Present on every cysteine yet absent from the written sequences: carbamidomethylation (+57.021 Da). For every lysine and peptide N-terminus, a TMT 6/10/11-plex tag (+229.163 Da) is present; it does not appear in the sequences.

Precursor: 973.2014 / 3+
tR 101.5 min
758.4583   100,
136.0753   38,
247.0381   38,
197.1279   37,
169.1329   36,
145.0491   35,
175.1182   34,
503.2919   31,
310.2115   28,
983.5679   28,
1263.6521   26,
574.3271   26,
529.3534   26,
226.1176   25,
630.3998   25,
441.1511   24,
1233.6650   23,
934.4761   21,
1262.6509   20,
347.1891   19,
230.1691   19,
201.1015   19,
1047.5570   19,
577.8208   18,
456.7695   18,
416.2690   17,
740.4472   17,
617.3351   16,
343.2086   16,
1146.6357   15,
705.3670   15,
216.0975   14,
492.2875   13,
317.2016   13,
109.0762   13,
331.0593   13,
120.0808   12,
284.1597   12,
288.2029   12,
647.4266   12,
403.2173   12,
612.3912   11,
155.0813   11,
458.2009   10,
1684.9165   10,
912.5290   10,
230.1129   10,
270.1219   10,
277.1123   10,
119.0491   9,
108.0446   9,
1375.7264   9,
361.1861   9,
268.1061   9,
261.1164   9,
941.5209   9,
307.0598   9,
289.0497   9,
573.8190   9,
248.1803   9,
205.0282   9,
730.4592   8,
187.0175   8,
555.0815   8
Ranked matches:
1. SVLTQPGAYSPVLISQLTQMASQLR (confident)
Calculated monoisotopic mass: 2916.5946 Da
Mass error: -4.2 ppm
Share of listed intensity explained: 64%
Source protein: Protein transport protein Sec16A (Sec16a, E9QAT4)
Location: 1847-1871
Species: Mus musculus
Residues whose order the peaks leave open: P6-G7, P11-L13, S15-Q16, T18-Q19, S22-Q23
Ion assignments: {"y1": 175.1182, "y2": 288.2029, "y4": 503.2919, "y5": 574.3271, "y6": 705.3670, "y8": 934.4761, "y9": 1047.5570, "y11": 1262.6509, "y12": 1375.7264, "y15": 1684.9165, "b1": 317.2016, "b2": 416.2690, "b3": 529.3534, "b4": 630.3998, "b5": 758.4583, "b7": 912.5290, "b8": 983.5679, "b9": 1146.6357, "b10": 1233.6650, "b4-H2O": 612.3912, "b5-H2O": 740.4472, "a5": 730.4592, "PG internal": 155.0813, "PV-CO internal": 169.1329, "PV internal": 197.1279, "SQ internal": 216.0975, "QP internal": 226.1176, "TQ internal": 230.1129, "SPV internal": 284.1597, "PVL internal": 310.2115, "Imm-Y": 136.0753, "intact tag": 230.1691, "y11 13C": 1263.6521}

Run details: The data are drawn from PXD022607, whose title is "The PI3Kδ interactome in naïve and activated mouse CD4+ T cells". The specimen is from Mus musculus. Sample details: material: CD4+ T cell blasts; extract: streptavidin affinity purification; mixed: p110δ-AviTag vs control pull-down, unstimulated vs TCR-stimulated. The peptides come from proteins digested with trypsin. Setup: Q Exactive Plus, HCD.